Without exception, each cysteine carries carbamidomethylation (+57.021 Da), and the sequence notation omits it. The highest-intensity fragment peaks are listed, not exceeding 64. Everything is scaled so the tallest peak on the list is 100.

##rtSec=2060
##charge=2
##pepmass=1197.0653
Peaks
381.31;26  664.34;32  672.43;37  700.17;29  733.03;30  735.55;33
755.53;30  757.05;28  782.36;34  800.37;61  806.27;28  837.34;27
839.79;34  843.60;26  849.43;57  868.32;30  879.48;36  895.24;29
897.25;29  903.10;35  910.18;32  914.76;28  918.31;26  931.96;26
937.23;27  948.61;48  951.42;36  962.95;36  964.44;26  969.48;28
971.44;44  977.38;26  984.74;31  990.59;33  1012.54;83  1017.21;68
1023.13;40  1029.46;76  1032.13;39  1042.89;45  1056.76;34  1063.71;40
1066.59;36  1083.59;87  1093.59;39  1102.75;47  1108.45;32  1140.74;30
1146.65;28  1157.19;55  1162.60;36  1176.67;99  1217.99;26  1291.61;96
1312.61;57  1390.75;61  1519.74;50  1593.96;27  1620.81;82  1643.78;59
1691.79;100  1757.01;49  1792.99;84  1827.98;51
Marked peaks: 1691.79 -> y16, 1176.67 -> y11, 1291.61 -> y12, 1792.99 -> y17, 1620.81 -> y15, 1029.46 -> y10, 800.37 -> y7, 1390.75 -> y13, 1519.74 -> y14, 1102.75 -> b11, 672.43 -> y6, 1056.76 -> y20(2+), 755.53 -> b8-H2O, 897.25 -> y17(2+), 969.48 -> y18-H2O(2+), 1593.96 -> b16, 381.31 -> b4
Sequence: APLVGYTATEVDFGGDQPDDVAR
How sure: 99%
Modified residues: none
Chemical formula: C104H157N27O38
Calculated monoisotopic mass: 2392.1183 Da
Precursor mass error: -0.9 ppm
Matched intensity: 35%
Cleavages seen: 12 of 22
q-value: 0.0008
Precursor neutral mass: 2392.116 Da
Order not fixed by the main ion series: A1-L3, G5-Y6, G14-D16, P18-R23

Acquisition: Recorded for this sample: run type: fraction series; organism: Candidatus Nanohaloarchaeum antarcticus with Halorubrum lacusprofundi (enrichment co-culture); material: cells (whole cell protein extract); extract: SDS-PAGE gel slice, in-gel trypsin digest; fraction: gel slice 175-315 kDa. The digestion used trypsin. Spectrometer: Orbitrap Fusion Lumos. Fragments were measured at unit resolution, so match them within 0.5 m/z.